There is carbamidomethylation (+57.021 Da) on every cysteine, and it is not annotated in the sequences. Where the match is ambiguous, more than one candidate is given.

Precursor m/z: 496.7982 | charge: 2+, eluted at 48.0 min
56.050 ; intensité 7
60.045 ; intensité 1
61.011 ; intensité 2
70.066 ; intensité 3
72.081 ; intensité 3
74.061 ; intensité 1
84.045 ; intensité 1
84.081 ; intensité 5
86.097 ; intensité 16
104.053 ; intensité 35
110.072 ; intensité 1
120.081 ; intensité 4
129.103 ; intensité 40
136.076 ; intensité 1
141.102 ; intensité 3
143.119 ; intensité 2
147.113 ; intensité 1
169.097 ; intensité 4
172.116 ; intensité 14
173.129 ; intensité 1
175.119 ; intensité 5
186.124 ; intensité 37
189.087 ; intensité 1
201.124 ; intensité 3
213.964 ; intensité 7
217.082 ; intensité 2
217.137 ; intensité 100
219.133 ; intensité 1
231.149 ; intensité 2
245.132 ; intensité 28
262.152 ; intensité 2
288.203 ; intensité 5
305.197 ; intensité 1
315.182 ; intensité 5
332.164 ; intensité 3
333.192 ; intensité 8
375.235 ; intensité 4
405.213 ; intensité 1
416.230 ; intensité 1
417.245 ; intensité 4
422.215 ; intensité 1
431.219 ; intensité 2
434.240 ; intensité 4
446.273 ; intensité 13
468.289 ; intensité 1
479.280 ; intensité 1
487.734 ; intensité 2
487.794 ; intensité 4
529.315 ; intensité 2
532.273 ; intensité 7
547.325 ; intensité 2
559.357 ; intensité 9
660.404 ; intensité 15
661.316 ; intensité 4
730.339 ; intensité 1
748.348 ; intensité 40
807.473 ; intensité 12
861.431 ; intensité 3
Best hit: GKFTIALSR
Reliability: almost certain
Matched intensity: 32%
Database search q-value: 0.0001
Species: Cryptococcus neoformans
Measured neutral mass: 991.582 Da
Annotated peaks: imm. S = 60.045, imm. T = 74.061, imm. K-NH3 = 84.081, imm. L/I = 86.097, imm. F = 120.081, b(2)-NH3 = 169.097, y(1) = 175.119, b(2) = 186.124, y(2) = 262.152, a(3) = 305.197, b(3)-H2O = 315.182, b(3) = 333.192, y(3) = 375.235, b(4)-H2O = 416.230, b(4) = 434.240, y(4) = 446.273, y(8)^2+ = 468.289, precursor-H2O^2+ = 487.794, b(5)-H2O = 529.315, b(5) = 547.325, y(5) = 559.357, y(6) = 660.404, y(7) = 807.473
Probable co-eluting peptide: MLSEDELR/2 at m/z 496.74, with b(2) = 245.132, y(2) = 288.203, b(3) = 332.164, y(3) = 417.245, y(4) = 532.273, y(5) = 661.316, y(6) = 748.348, y(7) = 861.431

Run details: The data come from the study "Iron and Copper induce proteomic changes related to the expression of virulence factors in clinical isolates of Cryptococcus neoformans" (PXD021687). Sampled organism(s): Cryptococcus neoformans VNI. Recorded for this sample: strain: clinical isolate 2807 (VNI); material: cytoplasmic protein extract of yeast cells; medium: minimal medium. The digest was prepared with trypsin. The measurements were made on Q Exactive HF.